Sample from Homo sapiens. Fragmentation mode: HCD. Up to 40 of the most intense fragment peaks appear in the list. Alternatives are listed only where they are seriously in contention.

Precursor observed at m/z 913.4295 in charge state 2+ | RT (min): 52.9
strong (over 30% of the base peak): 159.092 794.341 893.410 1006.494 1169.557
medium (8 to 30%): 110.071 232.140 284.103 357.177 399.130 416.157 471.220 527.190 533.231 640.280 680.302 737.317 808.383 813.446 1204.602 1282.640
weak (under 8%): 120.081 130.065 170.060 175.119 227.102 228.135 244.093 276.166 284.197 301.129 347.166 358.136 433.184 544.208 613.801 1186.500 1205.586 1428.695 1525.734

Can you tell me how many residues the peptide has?
Residue count: 16.

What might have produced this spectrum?
WNDQLYLVGGFGEDGR
Confidence: confident

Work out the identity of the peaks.
794.34 = y8; 1169.56 = y11; 893.41 = y9; 1006.49 = y10; 159.09 = Imm-W; 232.14 = y2; 737.32 = y7; 1282.64 = y12; 284.10 = b2-NH3; 527.19 = b4-NH3; 533.23 = y5; 471.22 = internal-NDQL; 399.13 = b3-NH3; 416.16 = b3; 680.30 = y6; 357.18 = internal-DQL; 347.17 = y3; 358.14 = internal-NDQ; 120.08 = Imm-F; 301.13 = b2; 244.09 = internal-DQ; 175.12 = y1; 1525.73 = y14

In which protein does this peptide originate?
Kelch domain-containing protein 9 (KLHDC9, Q8NEP7), residues 322 to 337.

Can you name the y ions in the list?
y1, y2, y3, y5, y6, y7, y8, y9, y10, y11, y12 and y14.

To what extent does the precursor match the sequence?
Error in ppm: +0.7 (calculated m/z 913.4288).